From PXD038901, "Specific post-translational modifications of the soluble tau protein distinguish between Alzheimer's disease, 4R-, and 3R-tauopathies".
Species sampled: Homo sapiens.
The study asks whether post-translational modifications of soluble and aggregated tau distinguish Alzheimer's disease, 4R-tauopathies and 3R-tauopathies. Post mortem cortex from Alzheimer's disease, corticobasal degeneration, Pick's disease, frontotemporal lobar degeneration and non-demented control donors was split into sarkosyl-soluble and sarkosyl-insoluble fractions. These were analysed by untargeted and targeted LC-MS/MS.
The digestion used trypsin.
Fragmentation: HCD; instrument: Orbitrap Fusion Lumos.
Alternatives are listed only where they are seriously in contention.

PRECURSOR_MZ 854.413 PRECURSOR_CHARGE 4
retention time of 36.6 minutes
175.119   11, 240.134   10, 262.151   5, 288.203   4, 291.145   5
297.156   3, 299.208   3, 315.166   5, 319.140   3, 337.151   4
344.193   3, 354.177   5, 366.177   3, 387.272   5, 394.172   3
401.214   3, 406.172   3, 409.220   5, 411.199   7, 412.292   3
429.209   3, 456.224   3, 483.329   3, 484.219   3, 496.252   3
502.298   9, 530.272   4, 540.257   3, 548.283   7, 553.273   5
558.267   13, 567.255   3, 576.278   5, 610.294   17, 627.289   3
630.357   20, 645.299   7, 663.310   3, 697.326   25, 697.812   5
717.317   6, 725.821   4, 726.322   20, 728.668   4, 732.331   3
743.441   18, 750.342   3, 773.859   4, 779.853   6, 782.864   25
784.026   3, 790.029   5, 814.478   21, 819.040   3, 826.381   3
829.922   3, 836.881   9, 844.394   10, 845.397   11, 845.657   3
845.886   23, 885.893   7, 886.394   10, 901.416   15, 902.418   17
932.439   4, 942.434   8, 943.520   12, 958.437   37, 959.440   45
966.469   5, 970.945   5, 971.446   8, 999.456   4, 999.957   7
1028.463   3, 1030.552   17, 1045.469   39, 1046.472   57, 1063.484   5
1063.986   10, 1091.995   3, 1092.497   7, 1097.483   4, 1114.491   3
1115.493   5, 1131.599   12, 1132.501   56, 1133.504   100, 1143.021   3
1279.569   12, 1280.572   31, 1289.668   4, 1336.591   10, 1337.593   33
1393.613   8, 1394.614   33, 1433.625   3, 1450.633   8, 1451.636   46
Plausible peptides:
1. KAVLASM[+15.9949]DNENMHTPDIGGQGTTSEAIQDVIR (confidence 55%)
2. KAVLASMDNENM[+15.9949]HTPDIGGQGTTSEAIQDVIR (confidence 40%)
Protein's organism: Homo sapiens
Labelled peaks, assuming the first: 175.12 is y1 +R, 288.20 is y2 +I, 387.27 is y3 +V, 502.30 is y4 +D, 630.36 is y5 +Q, 743.44 is y6 +I, 814.48 is y7 +A, 943.52 is y8 +E, 1030.55 is y9 +S, 1131.60 is y10 +T, 1289.67 is y12 +GT, 299.21 is b3 +KAV, 412.29 is b4 +L, 483.33 is b5 +A, 779.85 is b14^2, 885.89 is b16^2 +PD, 942.43 is b17^2 +I, 970.95 is b18^2 +G, 999.46 is b19^2 +G, 1063.48 is b20^2 +Q, 1092.00 is b21^2 +G, 1336.59 is b26^2, 886.39 is b16^2 isotope, 971.45 is b18^2 isotope, 999.96 is b19^2 isotope, 1063.99 is b20^2 isotope, 1092.50 is b21^2 isotope
Likely also present: GSLGGGFSSGGFSGGSFSR [z=2] - 262.15 is y2, 315.17 is b4, 409.22 is y3, 429.21 is b6, 496.25 is y4, 553.27 is y5, 576.28 is b7, 610.29 is y6, 663.31 is b8, 697.33 is y7, 750.34 is b9, 844.39 is y8, 901.42 is y9, 958.44 is y10, 1045.47 is y11, 1132.50 is y12, 1279.57 is y13, 1393.61 is y15, 1450.63 is y16